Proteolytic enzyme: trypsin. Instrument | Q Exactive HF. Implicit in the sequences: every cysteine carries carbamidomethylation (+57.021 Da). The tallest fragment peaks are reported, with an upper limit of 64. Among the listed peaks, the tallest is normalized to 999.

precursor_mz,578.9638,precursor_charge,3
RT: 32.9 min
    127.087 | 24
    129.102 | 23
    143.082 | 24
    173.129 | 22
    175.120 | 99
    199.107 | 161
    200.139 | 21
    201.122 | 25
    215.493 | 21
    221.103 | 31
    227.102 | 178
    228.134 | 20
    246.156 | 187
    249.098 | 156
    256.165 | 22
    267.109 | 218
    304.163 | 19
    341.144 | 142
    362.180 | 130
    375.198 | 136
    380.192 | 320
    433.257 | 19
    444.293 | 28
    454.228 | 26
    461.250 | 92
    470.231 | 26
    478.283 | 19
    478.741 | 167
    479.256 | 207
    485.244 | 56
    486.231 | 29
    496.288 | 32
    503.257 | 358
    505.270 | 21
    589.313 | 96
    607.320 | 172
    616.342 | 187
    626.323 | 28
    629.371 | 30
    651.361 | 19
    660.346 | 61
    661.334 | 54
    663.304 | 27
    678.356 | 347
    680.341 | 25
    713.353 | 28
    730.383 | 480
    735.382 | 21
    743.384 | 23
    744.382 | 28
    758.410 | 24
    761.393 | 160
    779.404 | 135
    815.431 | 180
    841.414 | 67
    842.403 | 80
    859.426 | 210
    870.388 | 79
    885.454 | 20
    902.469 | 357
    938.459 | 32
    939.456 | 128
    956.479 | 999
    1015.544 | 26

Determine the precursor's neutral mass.
It comes to 1733.870 Da, via (m/z − 1.00728) × 3.

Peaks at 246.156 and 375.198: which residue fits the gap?
Here the gap is 129.042, a match for glutamate (E) with its residue mass of 129.043.

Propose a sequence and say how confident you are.
EHLVQATPENLQEAR
Reliability: 0.99

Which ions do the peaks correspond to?
y1 (175.120), int(TP) (199.107), int(VQ-CO) (200.139), int(PE) (227.102), int(VQ) (228.134), y2 (246.156), b2-H2O (249.098), b2 (267.109), b5²⁺ (304.163), int(PEN) (341.144), b3-H2O (362.180), y3 (375.198), b3 (380.192), int(PENL) (454.228), b4-H2O (461.250), y8-NH3²⁺ (470.231), y8²⁺ (478.741), b4 (479.256), y4-H2O (485.244), y4-NH3 (486.231), y4 (503.257), b5-H2O (589.313), b5 (607.320), y5 (616.342), b6-H2O (660.346), b6-NH3 (661.334), b6 (678.356), y6-NH3 (713.353), y6 (730.383), b7-H2O (761.393), b7 (779.404), y7-H2O (841.414), y7-NH3 (842.403), y7 (859.426), y8-H2O (938.459), y8-NH3 (939.456), y8 (956.479)
Looks chimeric with: AAISGENAGLVR [z=2] - b2 (143.082), b3 (256.165), y4 (444.293), y6 (629.371), y7 (758.410), y8 (815.431), y9 (902.469)